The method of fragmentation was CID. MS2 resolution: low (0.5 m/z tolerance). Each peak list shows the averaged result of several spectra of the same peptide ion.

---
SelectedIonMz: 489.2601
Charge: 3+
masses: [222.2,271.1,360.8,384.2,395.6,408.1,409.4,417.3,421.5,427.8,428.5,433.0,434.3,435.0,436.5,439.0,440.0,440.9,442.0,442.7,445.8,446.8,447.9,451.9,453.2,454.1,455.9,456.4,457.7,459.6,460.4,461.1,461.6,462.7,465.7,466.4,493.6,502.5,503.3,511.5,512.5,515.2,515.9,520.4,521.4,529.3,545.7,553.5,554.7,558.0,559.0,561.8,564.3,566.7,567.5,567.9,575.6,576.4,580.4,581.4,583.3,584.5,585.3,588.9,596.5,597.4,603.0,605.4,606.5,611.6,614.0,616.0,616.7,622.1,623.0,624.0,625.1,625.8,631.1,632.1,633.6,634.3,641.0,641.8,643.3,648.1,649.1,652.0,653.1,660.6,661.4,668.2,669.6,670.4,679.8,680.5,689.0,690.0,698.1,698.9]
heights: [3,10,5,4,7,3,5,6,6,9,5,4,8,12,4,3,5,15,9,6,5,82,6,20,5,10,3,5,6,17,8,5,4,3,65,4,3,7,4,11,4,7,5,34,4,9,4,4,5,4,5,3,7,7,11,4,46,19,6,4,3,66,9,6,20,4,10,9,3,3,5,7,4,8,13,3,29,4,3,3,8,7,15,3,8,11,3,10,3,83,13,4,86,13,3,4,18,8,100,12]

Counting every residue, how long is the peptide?
Length: 13 residues.

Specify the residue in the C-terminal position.
Lysine, written K.

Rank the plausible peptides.
AGGLQHLRSHFDK
Estimated probability: 99%

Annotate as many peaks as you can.
y12^2+	698.1
y11^2+	669.6
b12^2+	660.6
y11^3+	446.8
y9^2+	584.5
y12^3+	465.7
y8^2+	520.4
y7^2+ or b9-H2O^2+	451.9
y10^2+	641.0
b11^2+	603.0
y10^3+	427.8
b10^2+ or y4-NH3	529.3
b6	564.3

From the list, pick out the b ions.
b6, b11 and b12.